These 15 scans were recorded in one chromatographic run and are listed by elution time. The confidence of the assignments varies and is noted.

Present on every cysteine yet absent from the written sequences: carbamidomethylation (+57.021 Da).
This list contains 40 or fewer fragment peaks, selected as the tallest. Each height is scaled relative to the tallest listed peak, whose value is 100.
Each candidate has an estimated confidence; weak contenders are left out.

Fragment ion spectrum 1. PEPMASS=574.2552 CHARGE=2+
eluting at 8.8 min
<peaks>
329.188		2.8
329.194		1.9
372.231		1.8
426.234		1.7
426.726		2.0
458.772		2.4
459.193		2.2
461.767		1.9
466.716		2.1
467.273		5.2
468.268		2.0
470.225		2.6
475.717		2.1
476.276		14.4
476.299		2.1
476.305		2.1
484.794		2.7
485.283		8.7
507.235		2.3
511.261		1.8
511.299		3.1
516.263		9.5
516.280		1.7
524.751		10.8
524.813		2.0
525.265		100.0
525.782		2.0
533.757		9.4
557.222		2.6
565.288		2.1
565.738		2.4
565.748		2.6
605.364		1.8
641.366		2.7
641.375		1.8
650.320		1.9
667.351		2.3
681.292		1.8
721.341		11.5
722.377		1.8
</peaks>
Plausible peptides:
1. KRSS[+79.9663]LS[+79.9663]PGR: 0.55
2. KRS[+79.9663]SLS[+79.9663]PGR: 0.30
The doubt is over which residue is modified.
Protein's organism: Homo sapiens | Precursor neutral mass: 1146.496 Da
Matched peaks, taking the likeliest candidate:
- y3, 329.194
- b3, 372.231
- y5-H3PO4, 511.299
- b6-H3PO4, 721.341
- precursor-H3PO4 2+, 525.265
- precursor-NH3 2+, 565.738

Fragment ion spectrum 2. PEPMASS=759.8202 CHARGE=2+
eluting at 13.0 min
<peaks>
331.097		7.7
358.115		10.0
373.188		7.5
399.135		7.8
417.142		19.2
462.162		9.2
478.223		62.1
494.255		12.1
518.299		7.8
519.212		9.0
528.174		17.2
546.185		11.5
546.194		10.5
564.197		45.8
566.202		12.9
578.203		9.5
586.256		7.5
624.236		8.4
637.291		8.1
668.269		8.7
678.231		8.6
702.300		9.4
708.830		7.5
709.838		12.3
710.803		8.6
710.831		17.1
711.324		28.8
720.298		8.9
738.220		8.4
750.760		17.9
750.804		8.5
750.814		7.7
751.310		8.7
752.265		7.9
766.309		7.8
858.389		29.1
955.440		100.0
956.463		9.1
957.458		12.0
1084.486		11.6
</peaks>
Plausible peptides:
1. MDSTEPPY[+79.9663]SQKR: 0.90
Molecular formula: C60H96N17O25PS | Explained intensity: 52% | Precursor neutral mass: 1517.626 Da | Order taken from the database: M1-T4, P7-Y8, S9-R12
Matched peaks:
- y4, 518.299
- y6, 858.389
- y7, 955.440
- y7 2+, 478.223
- y8, 1084.486
- b5, 564.197
- b4-H2O, 417.142
- b5-H2O, 546.185
- precursor-H3PO4 2+, 710.831
- precursor-H2O 2+, 750.814
- precursor-NH3 2+, 751.310

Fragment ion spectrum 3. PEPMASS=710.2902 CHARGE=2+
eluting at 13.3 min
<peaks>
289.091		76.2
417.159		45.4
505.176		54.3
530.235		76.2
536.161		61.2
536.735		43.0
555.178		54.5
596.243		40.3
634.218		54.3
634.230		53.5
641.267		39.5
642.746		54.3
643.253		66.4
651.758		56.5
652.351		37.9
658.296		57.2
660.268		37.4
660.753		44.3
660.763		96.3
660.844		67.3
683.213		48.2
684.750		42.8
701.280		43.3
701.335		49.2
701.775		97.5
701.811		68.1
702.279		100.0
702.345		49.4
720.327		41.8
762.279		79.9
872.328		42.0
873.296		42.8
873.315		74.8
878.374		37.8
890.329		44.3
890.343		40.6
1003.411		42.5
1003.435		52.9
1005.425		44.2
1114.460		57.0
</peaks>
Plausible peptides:
1. CQQLQQEY[+79.9663]SR: 0.99
Molecular formula: C54H87N18O23PS | Explained intensity: 45% | Protein's organism: Homo sapiens | Precursor neutral mass: 1418.566 Da | Order taken from the database: C1-Q2, Y8-R10
Matched peaks:
- y3, 505.176
- y4, 634.218
- y5, 762.279
- y6, 890.343
- y7, 1003.435
- b2, 289.091
- b3, 417.159
- b4, 530.235
- b5, 658.296
- y6-H2O, 872.328
- y6-NH3, 873.315
- y8-NH3, 1114.460
- b5-NH3, 641.267
- precursor-H2O 2+, 701.280
- precursor-NH3 2+, 701.775
- precursor-NH3 2+ M+1, 702.279

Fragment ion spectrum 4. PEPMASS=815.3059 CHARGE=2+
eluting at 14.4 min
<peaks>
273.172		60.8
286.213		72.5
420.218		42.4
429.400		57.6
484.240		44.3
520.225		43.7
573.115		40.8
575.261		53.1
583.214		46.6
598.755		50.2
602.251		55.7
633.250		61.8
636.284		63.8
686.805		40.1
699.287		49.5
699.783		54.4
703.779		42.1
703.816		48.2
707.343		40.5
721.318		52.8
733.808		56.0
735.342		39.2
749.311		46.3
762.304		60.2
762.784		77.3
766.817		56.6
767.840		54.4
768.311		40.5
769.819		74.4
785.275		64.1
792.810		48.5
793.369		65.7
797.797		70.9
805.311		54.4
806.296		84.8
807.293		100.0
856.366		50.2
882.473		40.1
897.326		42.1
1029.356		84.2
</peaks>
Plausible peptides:
1. YSDVHNCSY[+79.9663]NYK: 0.35
2. YSDVHNCSYNY[+79.9663]K: 0.15
3. YSDVHNCS[+79.9663]YNYK: 0.10
The doubt is over which residue is modified.
Precursor neutral mass: 1628.597 Da
Matched peaks, taking the likeliest candidate:
- y8 2+, 583.214
- b5, 602.251
- b6-NH3, 699.287
- precursor-H2O 2+, 806.296

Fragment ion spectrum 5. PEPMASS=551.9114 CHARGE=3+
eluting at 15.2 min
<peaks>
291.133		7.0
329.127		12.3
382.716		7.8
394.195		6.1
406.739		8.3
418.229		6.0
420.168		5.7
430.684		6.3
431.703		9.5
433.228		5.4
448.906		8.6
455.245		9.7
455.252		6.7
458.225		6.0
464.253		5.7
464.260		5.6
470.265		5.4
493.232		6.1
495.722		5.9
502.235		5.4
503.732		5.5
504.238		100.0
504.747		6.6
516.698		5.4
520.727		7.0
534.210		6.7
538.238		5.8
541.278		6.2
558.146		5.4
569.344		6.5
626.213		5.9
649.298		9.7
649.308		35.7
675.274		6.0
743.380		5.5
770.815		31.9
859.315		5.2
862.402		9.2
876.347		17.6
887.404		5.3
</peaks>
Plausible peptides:
1. LY[+79.9663]SSEESRPYTNK: 0.85
Molecular formula: C68H105N18O28P | Explained intensity: 21% | Protein's organism: Homo sapiens | Precursor neutral mass: 1652.712 Da | Order taken from the database: S3-E6, S7-R8, P9-K13
Matched peaks:
- y7 2+, 433.228
- y11 2+, 649.308
- y12 2+, 770.815
- b8 2+, 516.698
- a2, 329.127

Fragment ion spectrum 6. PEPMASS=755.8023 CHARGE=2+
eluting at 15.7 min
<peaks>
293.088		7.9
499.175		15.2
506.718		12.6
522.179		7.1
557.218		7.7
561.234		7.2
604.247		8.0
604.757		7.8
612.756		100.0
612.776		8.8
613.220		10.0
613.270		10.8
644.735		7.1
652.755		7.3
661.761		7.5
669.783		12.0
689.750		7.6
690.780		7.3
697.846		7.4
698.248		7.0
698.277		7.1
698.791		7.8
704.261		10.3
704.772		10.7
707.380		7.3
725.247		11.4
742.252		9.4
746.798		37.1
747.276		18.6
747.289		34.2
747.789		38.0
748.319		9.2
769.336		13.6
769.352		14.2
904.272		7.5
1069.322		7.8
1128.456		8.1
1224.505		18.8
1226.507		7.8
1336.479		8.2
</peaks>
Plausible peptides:
1. DGNPDNETY[+79.9663]LHR: 0.99
Molecular formula: C59H88N19O26P | Explained intensity: 63% | Precursor neutral mass: 1509.590 Da | Order taken from the database: P4-D5, T8-H11
Matched peaks:
- y5, 769.336
- y7 2+, 506.718
- y9, 1224.505
- y9 2+, 612.756
- y10 2+, 669.783
- y11 2+, 698.277
- b5, 499.175
- b6, 613.220
- b7, 742.252
- b11, 1336.479
- y9-NH3 2+, 604.247
- b7-NH3, 725.247
- b9-NH3, 1069.322
- precursor-H2O 2+, 746.798
- precursor-NH3 2+, 747.289
- PDNET internal, 557.218
- precursor-NH3 2+ M+1, 747.789

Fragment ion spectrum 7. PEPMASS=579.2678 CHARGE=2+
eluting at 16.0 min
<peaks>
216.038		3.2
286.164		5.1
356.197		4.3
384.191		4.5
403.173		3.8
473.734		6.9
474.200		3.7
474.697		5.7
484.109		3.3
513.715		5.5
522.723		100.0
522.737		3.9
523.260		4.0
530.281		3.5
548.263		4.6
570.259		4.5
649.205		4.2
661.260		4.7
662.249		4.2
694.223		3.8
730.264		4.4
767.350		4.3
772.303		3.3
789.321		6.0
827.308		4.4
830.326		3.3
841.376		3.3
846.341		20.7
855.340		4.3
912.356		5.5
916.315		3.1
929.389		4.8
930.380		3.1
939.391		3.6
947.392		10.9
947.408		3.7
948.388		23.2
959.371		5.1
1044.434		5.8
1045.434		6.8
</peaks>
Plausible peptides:
1. IPTGQEY[+79.9663]AAK: 0.99
Molecular formula: C48H77N12O19P | Explained intensity: 59% | Protein's organism: Homo sapiens | Precursor neutral mass: 1156.521 Da | Order taken from the database: E6-K10
Matched peaks:
- y5, 661.260
- y6, 789.321
- y7, 846.341
- y8, 947.392
- y8 2+, 474.200
- y9, 1044.434
- y9 2+, 522.723
- y6-NH3, 772.303
- y8-H2O, 929.389
- y9-H2O 2+, 513.715
- precursor-H3PO4 2+, 530.281
- precursor-H2O 2+, 570.259
- PTGQ internal, 384.191
- y9 M+1, 1045.434

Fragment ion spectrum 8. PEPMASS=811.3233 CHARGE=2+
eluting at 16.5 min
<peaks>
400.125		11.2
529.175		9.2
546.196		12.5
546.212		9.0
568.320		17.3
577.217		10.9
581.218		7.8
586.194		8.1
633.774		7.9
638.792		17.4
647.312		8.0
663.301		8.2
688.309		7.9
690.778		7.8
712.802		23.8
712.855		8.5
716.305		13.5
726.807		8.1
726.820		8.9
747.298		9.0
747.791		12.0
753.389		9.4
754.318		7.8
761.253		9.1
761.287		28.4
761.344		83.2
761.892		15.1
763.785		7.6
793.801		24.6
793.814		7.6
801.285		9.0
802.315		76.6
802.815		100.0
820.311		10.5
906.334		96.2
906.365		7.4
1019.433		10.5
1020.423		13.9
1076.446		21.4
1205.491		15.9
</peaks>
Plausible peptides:
1. QCQEGLSENSAY[+79.9663]R: 0.85
2. QCQEGLSENS[+79.9663]AYR: 0.05
The doubt is over which residue is modified.
Molecular formula: C61H97N20O28PS | Explained intensity: 51% | Protein's organism: Homo sapiens | Precursor neutral mass: 1620.632 Da | Order taken from the database: C2-Q3, S7-R13
Matched peaks, taking the likeliest candidate:
- y7, 906.334
- y8, 1019.433
- y9, 1076.446
- y10, 1205.491
- y12 2+, 747.298
- b4, 546.196
- b6, 716.305
- y6-H2O, 801.285
- b3-NH3, 400.125
- b4-NH3, 529.175
- b5-NH3, 586.194
- a6, 688.309
- precursor-H2O 2+, 802.315
- precursor-NH3 2+, 802.815

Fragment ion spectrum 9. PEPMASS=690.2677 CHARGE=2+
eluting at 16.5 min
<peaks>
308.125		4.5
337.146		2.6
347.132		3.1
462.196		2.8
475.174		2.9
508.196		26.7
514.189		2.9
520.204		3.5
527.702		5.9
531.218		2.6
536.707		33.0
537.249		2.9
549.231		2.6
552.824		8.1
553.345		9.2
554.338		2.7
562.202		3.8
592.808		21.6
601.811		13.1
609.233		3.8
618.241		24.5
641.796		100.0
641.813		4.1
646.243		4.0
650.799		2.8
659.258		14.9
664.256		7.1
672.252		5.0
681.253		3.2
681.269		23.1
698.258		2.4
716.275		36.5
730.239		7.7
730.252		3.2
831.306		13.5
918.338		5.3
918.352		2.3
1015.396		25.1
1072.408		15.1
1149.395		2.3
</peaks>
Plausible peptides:
1. SGYGPSDGPSY[+79.9663]GR: 0.99
Molecular formula: C55H79N16O24P | Explained intensity: 57% | Protein's organism: Homo sapiens | Precursor neutral mass: 1378.521 Da | Order taken from the database: S1-G2, Y11-R13
Matched peaks:
- y3, 475.174
- y4, 562.202
- y5, 659.258
- y6, 716.275
- y7, 831.306
- y8, 918.338
- y9, 1015.396
- y9 2+, 508.196
- y10, 1072.408
- y10 2+, 536.707
- y11 2+, 618.241
- b3, 308.125
- b5, 462.196
- b6, 549.231
- b7, 664.256
- y6-H2O, 698.258
- y10-H2O 2+, 527.702
- y11-H2O 2+, 609.233
- b4-H2O, 347.132
- b6-H2O, 531.218
- b7-H2O, 646.243
- precursor-H2O 2+, 681.269

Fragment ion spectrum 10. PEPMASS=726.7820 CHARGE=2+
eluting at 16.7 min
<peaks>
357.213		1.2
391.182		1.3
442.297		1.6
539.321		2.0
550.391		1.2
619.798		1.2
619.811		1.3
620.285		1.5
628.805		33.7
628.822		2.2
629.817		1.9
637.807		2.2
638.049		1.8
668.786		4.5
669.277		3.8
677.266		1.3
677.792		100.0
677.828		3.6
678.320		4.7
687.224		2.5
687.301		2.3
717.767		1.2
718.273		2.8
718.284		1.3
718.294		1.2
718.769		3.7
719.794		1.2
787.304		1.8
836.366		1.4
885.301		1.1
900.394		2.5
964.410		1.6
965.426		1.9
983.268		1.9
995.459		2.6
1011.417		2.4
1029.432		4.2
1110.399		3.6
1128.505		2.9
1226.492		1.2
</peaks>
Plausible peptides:
1. KVELS[+79.9663]ES[+79.9663]EEDK: 0.99
Molecular formula: C53H91N13O30P2 | Explained intensity: 56% | Protein's organism: Homo sapiens | Precursor neutral mass: 1451.549 Da | Order taken from the database: K1-E3, S5-E6, S7-E8, E9-K11
Matched peaks:
- y3, 391.182
- y5, 687.224
- y7, 983.268
- b3, 357.213
- y6-H3PO4, 718.284
- y7-H3PO4, 885.301
- y10-H3PO4, 1226.492
- b5-H3PO4, 539.321
- b8-H3PO4, 964.410
- precursor-H3PO4 2+, 677.792
- precursor-H2O 2+, 717.767
- precursor-NH3 2+, 718.273
- precursor-NH3 2+ M+1, 718.769

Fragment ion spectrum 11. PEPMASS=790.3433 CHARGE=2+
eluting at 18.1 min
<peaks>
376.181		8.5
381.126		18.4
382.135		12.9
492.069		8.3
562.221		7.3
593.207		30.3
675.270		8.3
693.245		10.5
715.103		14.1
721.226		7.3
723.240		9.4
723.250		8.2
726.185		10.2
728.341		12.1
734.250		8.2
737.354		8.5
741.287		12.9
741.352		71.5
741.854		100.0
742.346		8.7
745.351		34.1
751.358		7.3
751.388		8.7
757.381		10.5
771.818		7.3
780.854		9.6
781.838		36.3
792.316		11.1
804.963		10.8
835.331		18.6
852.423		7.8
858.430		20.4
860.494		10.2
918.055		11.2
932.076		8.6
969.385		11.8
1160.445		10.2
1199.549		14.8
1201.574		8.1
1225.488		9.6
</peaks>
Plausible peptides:
1. GRS[+79.9663]PDELPSAGGDGGK: 0.90
Molecular formula: C60H99N20O28P | Explained intensity: 52% | Protein's organism: Homo sapiens | Precursor neutral mass: 1578.672 Da | Order taken from the database: G1-S3, P4-D5, P8-G12, D13-K16
Matched peaks:
- y4, 376.181
- y9, 745.351
- y10, 858.430
- y13, 1199.549
- b3, 381.126
- b5, 593.207
- b7, 835.331
- y14-NH3 2+, 675.270
- b7-H3PO4, 737.354
- precursor-H3PO4 2+, 741.352
- precursor-H3PO4 2+ M+1, 741.854

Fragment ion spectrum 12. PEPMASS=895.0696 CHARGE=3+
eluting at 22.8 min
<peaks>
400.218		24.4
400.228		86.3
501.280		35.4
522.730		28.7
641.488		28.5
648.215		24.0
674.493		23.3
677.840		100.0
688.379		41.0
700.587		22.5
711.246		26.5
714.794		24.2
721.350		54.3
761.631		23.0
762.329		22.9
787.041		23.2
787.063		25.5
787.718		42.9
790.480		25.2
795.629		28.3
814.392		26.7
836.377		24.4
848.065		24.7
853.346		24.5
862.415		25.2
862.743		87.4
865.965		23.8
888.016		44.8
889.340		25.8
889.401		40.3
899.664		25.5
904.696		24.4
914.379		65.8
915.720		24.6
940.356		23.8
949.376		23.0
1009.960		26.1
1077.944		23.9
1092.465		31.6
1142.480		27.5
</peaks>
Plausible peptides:
1. S[+79.9663]GT[+79.9663]PPRQGSITSPQANEQSVTPQR: 0.15
2. SGT[+79.9663]PPRQGS[+79.9663]ITSPQANEQSVTPQR: 0.10
3. S[+79.9663]GTPPRQGS[+79.9663]ITSPQANEQSVTPQR: 0.10
4. SGT[+79.9663]PPRQGSITS[+79.9663]PQANEQSVTPQR: 0.05
The doubt is over which residue is modified.
Precursor neutral mass: 2682.187 Da
Matched peaks, taking the likeliest candidate:
- y3, 400.228
- y4, 501.280
- y12 2+, 677.840
- y13 2+, 721.350
- b21 2+, 1142.480
- precursor-H3PO4 3+, 862.415

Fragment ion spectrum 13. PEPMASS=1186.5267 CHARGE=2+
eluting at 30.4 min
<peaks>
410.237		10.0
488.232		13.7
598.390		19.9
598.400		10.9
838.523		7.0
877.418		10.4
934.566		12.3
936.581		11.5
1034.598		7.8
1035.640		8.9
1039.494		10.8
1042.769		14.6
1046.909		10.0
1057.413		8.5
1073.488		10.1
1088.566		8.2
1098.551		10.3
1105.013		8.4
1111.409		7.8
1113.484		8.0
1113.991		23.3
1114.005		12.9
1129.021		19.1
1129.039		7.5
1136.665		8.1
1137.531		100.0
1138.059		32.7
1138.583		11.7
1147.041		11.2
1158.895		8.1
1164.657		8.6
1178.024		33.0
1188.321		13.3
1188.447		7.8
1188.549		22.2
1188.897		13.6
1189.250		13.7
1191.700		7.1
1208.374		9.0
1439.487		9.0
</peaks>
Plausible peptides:
1. KRES[+79.9663]ESES[+79.9663]DETPPAAPQLIK: 0.30
2. KRESES[+79.9663]ES[+79.9663]DETPPAAPQLIK: 0.30
3. KRES[+79.9663]ES[+79.9663]ESDETPPAAPQLIK: 0.25
The doubt is over which residue is modified.
Protein's organism: Homo sapiens | Precursor neutral mass: 2371.039 Da
Matched peaks, taking the likeliest candidate:
- y5, 598.390
- y9, 934.566
- y10, 1035.640
- y11, 1164.657
- b9, 1208.374
- b19 2+, 1113.484
- y19-H3PO4 2+, 1073.488
- precursor-H3PO4 2+, 1137.531
- precursor-NH3 2+, 1178.024
- APQL internal, 410.237

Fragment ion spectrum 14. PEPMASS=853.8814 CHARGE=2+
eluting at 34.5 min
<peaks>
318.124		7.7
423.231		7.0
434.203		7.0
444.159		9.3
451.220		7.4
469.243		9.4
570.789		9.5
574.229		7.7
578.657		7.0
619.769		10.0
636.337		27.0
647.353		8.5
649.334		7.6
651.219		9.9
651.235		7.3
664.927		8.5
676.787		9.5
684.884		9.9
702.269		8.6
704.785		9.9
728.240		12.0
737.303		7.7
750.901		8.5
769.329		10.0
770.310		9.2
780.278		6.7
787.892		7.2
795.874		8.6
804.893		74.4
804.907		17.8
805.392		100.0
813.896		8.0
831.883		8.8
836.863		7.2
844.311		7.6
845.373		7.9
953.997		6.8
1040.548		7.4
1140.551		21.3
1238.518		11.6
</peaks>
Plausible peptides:
1. GPSLNPVLDYDHGS[+79.9663]R: 0.55
Precursor neutral mass: 1705.748 Da
Matched peaks:
- y5, 651.219
- y10, 1238.518
- y10 2+, 619.769
- y11 2+, 676.787
- b5, 469.243
- y10-H3PO4, 1140.551
- b7-H2O, 647.353
- precursor-H3PO4 2+, 804.893
- precursor-NH3 2+, 845.373
- precursor-H3PO4 2+ M+1, 805.392

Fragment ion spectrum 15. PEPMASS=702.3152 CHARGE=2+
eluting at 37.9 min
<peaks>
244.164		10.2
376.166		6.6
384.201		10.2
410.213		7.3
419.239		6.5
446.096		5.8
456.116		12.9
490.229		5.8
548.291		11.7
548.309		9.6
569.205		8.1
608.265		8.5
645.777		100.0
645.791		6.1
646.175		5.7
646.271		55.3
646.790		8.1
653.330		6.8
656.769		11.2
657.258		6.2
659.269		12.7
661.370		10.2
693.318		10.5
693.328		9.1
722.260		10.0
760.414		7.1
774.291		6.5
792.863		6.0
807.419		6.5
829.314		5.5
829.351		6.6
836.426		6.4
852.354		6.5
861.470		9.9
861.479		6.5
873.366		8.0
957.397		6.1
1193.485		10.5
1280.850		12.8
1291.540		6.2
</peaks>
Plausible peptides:
1. LPDY[+79.9663]SSIEIMR: 0.95
Molecular formula: C58H95N14O22PS | Explained intensity: 39% | Protein's organism: Homo sapiens | Precursor neutral mass: 1402.616 Da | Order taken from the database: D3-Y4, I9-R11
Matched peaks:
- y3, 419.239
- y4, 548.291
- y5, 661.370
- y9, 1193.485
- y10 2+, 645.777
- b4, 569.205
- precursor-H3PO4 2+, 653.330
- precursor-H2O 2+, 693.318
- DY[+79.9663]S internal, 446.096
- PDY[+79.9663] internal, 456.116

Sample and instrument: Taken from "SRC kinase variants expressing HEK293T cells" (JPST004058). The sample under study is from Homo sapiens. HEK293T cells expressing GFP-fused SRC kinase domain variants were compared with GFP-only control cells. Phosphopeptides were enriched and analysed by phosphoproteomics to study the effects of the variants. Lysate digested with EasyPep Mini kit; phosphopeptides enriched with High-Select TiO2 kit; LC-MS/MS. Proteins were digested with trypsin.